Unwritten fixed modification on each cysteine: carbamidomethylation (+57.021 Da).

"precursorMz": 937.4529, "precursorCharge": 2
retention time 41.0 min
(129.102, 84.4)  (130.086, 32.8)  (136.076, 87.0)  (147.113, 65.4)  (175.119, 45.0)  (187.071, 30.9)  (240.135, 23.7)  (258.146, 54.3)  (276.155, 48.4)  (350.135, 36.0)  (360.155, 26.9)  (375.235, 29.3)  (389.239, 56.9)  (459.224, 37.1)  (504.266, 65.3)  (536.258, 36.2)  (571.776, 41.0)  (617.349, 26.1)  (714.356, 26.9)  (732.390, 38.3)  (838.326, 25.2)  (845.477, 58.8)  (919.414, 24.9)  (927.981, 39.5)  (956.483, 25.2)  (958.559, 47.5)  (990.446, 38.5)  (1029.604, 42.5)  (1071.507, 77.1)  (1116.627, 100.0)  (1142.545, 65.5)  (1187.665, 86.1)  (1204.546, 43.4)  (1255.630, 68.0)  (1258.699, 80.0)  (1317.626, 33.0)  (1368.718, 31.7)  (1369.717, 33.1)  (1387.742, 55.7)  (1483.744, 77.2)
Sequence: unassigned
Observed mass: 1872.891 Da

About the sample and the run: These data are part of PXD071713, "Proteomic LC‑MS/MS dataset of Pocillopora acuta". The sample originates from Pocillopora acuta. Recorded for this sample: material: whole larvae (pool of 10); time: stage 4 settler. Cleaved with trypsin. The instrument in this experiment was Q Exactive HF; ions were fragmented by HCD.